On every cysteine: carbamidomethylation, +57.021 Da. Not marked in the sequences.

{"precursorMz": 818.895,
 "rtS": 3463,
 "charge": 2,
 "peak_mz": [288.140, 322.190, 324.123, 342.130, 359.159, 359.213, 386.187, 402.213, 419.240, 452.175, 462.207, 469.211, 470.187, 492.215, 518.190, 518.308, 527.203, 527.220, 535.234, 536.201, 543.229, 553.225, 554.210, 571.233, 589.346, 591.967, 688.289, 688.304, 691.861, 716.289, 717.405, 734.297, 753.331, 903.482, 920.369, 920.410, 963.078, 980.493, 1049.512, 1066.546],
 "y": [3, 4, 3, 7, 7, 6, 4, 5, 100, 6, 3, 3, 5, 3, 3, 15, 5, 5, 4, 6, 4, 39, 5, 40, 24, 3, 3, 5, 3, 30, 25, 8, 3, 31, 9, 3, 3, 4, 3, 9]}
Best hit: [Gln->pyro-Glu]-QTEQTYWQAVPFR
Probability: 0.99
Close rivals: nothing close
Mods: cyclisation to pyroglutamate on the N-terminus
Bond coverage: 9 of 12
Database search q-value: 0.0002
Neutral mass: 1635.775 Da
Order not fixed by the main ion series: Q1-E3, F12-R13
Marked peaks: 322.190: y(2); 419.240: y(3); 518.308: y(4); 589.346: y(5); 717.405: y(6); 903.482: y(7); 1066.546: y(8); 342.130: b(3); 470.187: b(4); 571.233: b(5); 734.297: b(6); 402.213: y(3)-NH3; 1049.512: y(8)-NH3; 324.123: b(3)-H2O; 452.175: b(4)-H2O; 553.225: b(5)-H2O; 554.210: b(5)-NH3; 716.289: b(6)-H2O; 359.159: internal TEQ

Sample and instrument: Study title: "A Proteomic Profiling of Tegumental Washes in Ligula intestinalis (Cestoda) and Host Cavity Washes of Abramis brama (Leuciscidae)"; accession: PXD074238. Conditions of this sample: extract: PBS wash with protease inhibitors. Digested with trypsin. Instrument = timsTOF Pro.